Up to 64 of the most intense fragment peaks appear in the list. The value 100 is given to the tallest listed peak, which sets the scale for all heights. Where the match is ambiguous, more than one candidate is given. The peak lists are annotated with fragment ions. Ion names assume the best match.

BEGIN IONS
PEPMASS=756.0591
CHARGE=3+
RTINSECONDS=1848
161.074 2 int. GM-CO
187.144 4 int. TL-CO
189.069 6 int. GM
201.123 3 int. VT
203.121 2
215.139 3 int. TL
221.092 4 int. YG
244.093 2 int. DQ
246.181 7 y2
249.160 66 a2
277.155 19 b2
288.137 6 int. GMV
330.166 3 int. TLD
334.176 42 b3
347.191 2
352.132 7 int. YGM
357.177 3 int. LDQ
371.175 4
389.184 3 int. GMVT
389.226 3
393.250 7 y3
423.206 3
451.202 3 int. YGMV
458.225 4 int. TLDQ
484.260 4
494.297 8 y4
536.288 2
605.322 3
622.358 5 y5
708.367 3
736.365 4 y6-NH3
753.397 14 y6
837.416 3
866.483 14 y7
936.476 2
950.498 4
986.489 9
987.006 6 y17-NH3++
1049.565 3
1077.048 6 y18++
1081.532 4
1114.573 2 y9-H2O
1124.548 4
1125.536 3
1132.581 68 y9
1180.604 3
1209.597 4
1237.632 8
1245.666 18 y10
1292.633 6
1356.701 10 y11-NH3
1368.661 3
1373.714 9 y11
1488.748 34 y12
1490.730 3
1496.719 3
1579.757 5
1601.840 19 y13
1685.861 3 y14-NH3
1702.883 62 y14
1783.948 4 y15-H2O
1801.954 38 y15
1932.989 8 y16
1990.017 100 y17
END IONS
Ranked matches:
1. LYGMVTLDQIHEIMQTFVK, 99%
Chemical formula: C103H164N24O29S2
Calculated mass: 2265.1537 Da
Error: +0.8 ppm
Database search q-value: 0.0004
Source protein: 3-dehydroquinate dehydratase (aroQ, Q48255)
Position in protein: 21-39
Measured neutral mass: 2265.155 Da
Stretches of unproven order: H11-E12, V18-K19

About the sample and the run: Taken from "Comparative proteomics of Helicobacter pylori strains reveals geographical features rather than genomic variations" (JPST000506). Sample conditions: organism: Helicobacter pylori. Peptides were produced with trypsin as the protease.